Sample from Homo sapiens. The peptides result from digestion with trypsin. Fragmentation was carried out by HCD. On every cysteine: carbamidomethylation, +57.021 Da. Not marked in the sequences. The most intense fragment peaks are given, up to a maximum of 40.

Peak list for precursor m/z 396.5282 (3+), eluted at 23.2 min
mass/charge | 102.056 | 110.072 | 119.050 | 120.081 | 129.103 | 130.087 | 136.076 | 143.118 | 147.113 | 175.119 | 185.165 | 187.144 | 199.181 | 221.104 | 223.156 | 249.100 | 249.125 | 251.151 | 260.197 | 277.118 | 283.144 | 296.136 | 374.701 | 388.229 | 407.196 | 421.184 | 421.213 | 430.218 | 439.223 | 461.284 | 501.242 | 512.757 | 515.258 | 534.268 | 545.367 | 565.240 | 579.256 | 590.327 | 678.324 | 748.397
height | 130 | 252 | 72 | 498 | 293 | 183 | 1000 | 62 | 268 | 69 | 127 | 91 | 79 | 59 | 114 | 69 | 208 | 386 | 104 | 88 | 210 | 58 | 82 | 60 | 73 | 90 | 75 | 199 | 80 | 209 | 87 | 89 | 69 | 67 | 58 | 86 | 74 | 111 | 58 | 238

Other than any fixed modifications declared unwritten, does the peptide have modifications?
Yes, list deamidation on Q3.

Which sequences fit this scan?
YFQ[Deamidated]GTEGTRK
Chance of being right: 0.99
Alternative assignments: none

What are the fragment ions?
[(136.076, "Y immonium"), (120.081, "F immonium"), (129.103, "y1-H2O"), (147.113, "y1"), (748.397, "y7"), (283.144, "a2"), (461.284, "y4"), (249.125, "internal-FQ[Deamidated]-CO"), (430.218, "y8-H2O(2+)"), (130.087, "y1-NH3"), (102.056, "E immonium"), (590.327, "y5"), (512.757, "y9(2+)"), (277.118, "internal-FQ[Deamidated]"), (374.701, "y7(2+)"), (439.223, "y8(2+)")]

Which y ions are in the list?
y1, y4, y5, y7, y8 and y9.

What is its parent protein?
Repetin (RPTN, Q6XPR3), residues 597 to 606.

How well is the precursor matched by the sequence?
The expected m/z is 396.5279, making the error +0.8 ppm.